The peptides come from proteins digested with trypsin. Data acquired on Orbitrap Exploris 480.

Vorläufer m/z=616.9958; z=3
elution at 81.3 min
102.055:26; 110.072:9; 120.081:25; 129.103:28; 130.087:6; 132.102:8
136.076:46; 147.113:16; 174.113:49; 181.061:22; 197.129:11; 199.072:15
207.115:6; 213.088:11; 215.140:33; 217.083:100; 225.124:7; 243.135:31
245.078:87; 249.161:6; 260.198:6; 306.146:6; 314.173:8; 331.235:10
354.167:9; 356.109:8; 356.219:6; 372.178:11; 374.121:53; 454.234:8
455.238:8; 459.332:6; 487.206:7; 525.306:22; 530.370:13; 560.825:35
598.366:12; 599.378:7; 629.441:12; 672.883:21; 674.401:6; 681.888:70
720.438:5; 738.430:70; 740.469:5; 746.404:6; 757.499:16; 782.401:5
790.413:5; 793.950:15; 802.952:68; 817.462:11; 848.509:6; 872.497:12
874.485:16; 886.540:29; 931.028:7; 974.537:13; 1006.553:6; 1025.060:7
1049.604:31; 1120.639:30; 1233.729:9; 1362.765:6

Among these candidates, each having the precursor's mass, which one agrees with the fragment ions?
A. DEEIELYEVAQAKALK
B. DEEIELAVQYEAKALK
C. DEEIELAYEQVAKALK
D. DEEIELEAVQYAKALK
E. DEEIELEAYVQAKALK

Answer: C
b and y ions with a match: 15 for A, 17 for B, 20 for C, 15 for D and 16 for E.

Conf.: 99%
Ions assigned:
| m/z | ion |
|---|---|
| 102.055 | imm. E |
| 129.103 | y1-H2O |
| 130.087 | y1-NH3 |
| 136.076 | imm. Y |
| 147.113 | y1 |
| 215.140 | int(EI-CO) |
| 217.083 | a2 |
| 225.124 | int(EI-H2O) |
| 243.135 | int(EI) |
| 245.078 | b2 |
| 260.198 | y2 |
| 314.173 | int(ELA) |
| 331.235 | y3 |
| 354.167 | int(EEI-H2O) |
| 356.109 | b3-H2O |
| 356.219 | int(IEL) |
| 372.178 | int(EEI) |
| 374.121 | b3 |
| 459.332 | y4 |
| 487.206 | b4 |
| 525.306 | y9(2+) |
| 530.370 | y5 |
| 560.825 | y10(2+) |
| 629.441 | y6 |
| 672.883 | y12-H2O(2+) |
| 681.888 | y12(2+) |
| 738.430 | y13(2+) |
| 740.469 | y7-NH3 |
| 757.499 | y7 |
| 793.950 | y14-H2O(2+) |
| 802.952 | y14(2+) |
| 886.540 | y8 |
| 1049.604 | y9 |
| 1120.639 | y10 |
| 1233.729 | y11 |
| 1362.765 | y12 |